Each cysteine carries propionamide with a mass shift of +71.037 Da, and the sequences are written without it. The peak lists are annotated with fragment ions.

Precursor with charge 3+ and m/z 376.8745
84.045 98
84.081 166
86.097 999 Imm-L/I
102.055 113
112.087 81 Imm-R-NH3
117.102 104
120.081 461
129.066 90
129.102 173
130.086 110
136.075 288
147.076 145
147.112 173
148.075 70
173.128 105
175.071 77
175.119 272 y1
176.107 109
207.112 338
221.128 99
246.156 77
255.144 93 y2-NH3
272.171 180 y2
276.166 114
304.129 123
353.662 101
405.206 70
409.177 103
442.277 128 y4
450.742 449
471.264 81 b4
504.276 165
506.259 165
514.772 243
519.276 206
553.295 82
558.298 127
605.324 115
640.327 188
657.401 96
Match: RLSNTDGLPR [probable]
Formula: C46H81N17O16; Mass error: -2.7 ppm; Intensity explained: 26%; Cleavages seen: 4 of 9; Precursor neutral mass: 1127.602 Da; Order taken from the database: R1-N4, T5-D6, G7-L8

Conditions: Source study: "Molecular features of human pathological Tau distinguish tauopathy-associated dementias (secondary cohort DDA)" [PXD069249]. Organism(s): Homo sapiens. Conditions of this sample: material: brain tissue, Brodmann area 39; extract: sarkosyl-insoluble fraction; clinical group: corticobasal degeneration. Protein cleavage by trypsin. MS/MS on Q Exactive HF, fragmentation by HCD.